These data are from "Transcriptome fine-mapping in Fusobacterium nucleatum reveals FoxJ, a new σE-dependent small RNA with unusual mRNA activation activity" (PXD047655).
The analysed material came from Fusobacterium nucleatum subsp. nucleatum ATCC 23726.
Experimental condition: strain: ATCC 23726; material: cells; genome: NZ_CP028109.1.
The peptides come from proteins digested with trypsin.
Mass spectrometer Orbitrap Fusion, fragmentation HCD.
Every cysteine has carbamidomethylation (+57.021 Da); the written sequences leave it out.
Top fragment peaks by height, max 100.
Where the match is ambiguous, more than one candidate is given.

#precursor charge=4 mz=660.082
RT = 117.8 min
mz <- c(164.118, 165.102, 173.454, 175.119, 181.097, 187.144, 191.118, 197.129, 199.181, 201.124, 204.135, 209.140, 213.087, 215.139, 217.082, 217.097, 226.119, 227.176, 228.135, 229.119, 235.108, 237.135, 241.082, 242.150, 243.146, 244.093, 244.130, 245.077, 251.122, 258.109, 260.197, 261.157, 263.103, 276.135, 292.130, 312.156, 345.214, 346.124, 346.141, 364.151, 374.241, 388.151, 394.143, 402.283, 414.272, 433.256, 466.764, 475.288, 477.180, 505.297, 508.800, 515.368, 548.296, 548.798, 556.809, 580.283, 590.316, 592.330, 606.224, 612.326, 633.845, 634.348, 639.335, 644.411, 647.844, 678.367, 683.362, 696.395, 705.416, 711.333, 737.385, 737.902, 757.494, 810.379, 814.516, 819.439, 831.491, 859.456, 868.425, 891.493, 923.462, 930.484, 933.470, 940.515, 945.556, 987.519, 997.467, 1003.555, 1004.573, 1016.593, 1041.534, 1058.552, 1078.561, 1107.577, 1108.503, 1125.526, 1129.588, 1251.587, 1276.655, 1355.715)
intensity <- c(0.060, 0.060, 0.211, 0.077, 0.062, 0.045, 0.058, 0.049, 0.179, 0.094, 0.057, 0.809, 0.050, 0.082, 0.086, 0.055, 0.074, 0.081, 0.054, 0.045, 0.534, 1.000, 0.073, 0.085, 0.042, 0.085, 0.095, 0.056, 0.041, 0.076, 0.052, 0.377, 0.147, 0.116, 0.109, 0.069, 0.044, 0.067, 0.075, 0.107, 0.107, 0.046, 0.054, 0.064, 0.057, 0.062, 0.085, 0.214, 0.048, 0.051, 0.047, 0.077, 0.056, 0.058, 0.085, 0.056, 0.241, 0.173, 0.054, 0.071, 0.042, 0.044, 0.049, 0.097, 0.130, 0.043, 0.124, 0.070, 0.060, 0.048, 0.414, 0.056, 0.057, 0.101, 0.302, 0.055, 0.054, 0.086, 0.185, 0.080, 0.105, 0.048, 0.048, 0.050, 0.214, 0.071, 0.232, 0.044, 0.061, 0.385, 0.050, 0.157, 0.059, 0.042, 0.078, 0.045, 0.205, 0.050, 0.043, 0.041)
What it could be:
1) HVPVKEEIYQAAFQEMFDTINK, 0.99
Modifications: none
Formula: C120H181N29O36S
Explained intensity: 43%
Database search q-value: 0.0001
Source protein: Lipoprotein (HMPREF0397_1348, D5RDR3)
Peak annotations:
a(2): 209.140
b(2): 237.135
y(2)-H2O: 243.146
y(2)-NH3: 244.130
y(2): 261.157
internal FDT-H2O: 346.141
internal FDT: 364.151
y(3): 374.241
internal MFD: 394.143
b(4): 433.256
b(8)++: 466.764
y(4): 475.288
b(9)++: 548.296
b(9)++ iso1: 548.798
y(5): 590.316
b(10)++: 612.326
b(11)-NH3++: 639.335
b(11)++: 647.844
b(12)++: 683.362
internal PVKEEI: 696.395
y(6): 737.385
b(7): 819.439
y(7): 868.425
y(8): 997.467
b(9)-NH3: 1078.561
y(9)-NH3: 1108.503
y(9): 1125.526